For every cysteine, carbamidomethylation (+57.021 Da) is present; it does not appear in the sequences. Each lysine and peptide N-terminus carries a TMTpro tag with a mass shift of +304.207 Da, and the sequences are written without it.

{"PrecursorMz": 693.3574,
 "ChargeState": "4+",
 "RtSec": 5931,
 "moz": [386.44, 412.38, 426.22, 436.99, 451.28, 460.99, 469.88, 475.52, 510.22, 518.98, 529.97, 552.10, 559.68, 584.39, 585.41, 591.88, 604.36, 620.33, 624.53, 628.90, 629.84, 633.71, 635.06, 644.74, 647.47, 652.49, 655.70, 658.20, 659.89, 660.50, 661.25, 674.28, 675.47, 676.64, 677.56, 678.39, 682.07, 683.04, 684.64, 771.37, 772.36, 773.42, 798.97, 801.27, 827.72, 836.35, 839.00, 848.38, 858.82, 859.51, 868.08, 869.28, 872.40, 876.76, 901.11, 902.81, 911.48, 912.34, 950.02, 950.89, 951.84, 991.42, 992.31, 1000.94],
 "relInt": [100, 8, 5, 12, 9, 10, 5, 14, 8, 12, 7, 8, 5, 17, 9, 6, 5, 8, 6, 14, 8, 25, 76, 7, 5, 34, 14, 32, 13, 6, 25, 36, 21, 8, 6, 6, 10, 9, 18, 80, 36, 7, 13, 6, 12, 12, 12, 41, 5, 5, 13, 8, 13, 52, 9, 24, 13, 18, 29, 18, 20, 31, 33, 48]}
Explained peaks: 386.44: y7^2 | 771.37: y7 | 876.76: b14^2 | 1000.94: b16^2 | 848.38: b13^2 | 772.36: y7 iso1 | 674.28: y6 | 950.02: b15^2 | 951.84: b16-H3PO4^2 | 584.39: b3-H3PO4 | 868.08: y16^2 | 911.48: y17^2 | 872.40: y8 | 436.99: y8^2 | 836.35: b5 | 839.00: b13-H2O^2 | 827.72: b14-H3PO4^2 | 901.11: b15-H3PO4^2
Leading candidate: PIS(ph)PGLSYASHTVGFTPPTSLTR (0.90)
Elemental formula: C116[13C]7H194N29[15N]2O39P
Theoretical neutral mass: 2769.4063 Da
Mass error: -2.1 ppm
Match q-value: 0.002
Protein match: Coiled-coil domain-containing protein 6 (Ccdc6, D3YZP9)
Taxon: Mus musculus
Neutral mass: 2769.400 Da
Order taken from the database: P1-G5, Y8-V13, P18-R23

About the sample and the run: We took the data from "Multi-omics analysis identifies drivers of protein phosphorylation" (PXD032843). The sample was obtained from Mus musculus. Protease: trypsin. Peptide fragmentation: CID. Fragment masses are of low resolution, good to about 0.5 m/z.